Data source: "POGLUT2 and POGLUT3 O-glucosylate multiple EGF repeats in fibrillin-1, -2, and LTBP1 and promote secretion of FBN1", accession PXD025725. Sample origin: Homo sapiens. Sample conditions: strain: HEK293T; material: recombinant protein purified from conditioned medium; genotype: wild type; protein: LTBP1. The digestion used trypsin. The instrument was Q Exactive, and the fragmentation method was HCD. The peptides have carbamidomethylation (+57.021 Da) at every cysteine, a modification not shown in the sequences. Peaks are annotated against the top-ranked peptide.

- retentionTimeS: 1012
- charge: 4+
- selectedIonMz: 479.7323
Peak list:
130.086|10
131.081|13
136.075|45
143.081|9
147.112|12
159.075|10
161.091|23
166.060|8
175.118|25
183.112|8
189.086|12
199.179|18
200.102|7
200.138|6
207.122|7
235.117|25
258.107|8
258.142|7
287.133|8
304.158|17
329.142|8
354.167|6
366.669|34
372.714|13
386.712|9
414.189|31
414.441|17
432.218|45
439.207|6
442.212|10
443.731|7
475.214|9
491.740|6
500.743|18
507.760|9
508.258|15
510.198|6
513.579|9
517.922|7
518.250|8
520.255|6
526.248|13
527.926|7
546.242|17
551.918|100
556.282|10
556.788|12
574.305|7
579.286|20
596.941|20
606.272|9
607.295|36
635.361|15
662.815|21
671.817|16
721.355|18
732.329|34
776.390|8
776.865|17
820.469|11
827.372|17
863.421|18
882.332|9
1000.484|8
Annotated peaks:
130.086: y1-17
136.075: imm Y
147.112: y1
161.091: a2
189.086: b2
258.107: b3-18
258.142: y2-18
287.133: internal SAQ
329.142: b4-18
432.218: y7(2+)
475.214: b5
491.740: y8-18(2+)
500.743: y8(2+)
526.248: y4
607.295: y11(2+)
662.815: y12-18(2+)
671.817: y12(2+)
721.355: y13(2+)
776.390: y6
776.865: y14-17(2+)
863.421: y7
1000.484: y8
Proposed peptides:
#1 TSSAQVEGGVHSLHSYEK | very high
Matched intensity: 37%; Bond coverage: 9 of 17; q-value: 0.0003; Neutral mass: 1914.900 Da